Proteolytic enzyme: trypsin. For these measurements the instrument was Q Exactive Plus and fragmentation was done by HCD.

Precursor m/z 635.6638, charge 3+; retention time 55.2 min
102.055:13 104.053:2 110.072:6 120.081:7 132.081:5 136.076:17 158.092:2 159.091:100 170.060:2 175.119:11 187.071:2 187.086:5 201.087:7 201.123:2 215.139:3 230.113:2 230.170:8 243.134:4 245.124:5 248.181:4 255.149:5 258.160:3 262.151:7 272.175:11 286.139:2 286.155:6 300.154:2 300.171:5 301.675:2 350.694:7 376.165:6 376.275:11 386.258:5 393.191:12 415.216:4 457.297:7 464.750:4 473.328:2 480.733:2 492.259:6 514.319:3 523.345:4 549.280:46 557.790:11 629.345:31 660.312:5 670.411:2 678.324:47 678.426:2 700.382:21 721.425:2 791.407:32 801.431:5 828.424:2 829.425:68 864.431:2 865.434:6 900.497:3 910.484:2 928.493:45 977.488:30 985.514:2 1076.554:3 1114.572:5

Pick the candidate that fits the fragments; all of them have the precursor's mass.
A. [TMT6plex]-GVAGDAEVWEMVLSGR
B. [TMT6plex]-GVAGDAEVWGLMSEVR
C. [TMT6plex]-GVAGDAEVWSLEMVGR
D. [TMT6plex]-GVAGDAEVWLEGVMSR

D fits best. Matching the b and y ions to the spectrum gives 12 for A, 12 for B, 12 for C and 17 for D.

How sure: 99%
Annotation: 102.055 = Imm-E | 104.053 = Imm-M | 158.092 = y1-17 | 159.091 = Imm-W | 175.119 = y1 | 187.071 = DA internal | 201.087 = AE internal | 215.139 = LE-28 internal | 230.170 = intact tag | 243.134 = LE internal | 245.124 = y2-17 | 258.160 = VW-28 internal | 262.151 = y2 | 272.175 = WL-28 internal | 286.139 = EGV internal | 286.155 = VW internal | 300.154 = AEV internal | 300.171 = WL internal | 376.165 = y3-17 | 386.258 = b2 | 393.191 = y3 | 457.297 = b3 | 480.733 = y8-17(2+) | 492.259 = y4 | 514.319 = b4 | 549.280 = y5 | 629.345 = b5 | 660.312 = y6-18 | 678.324 = y6 | 700.382 = b6 | 791.407 = y7 | 801.431 = a7 | 829.425 = b7 | 900.497 = a8 | 910.484 = b8-18 | 928.493 = b8 | 977.488 = y8 | 1076.554 = y9 | 1114.572 = b9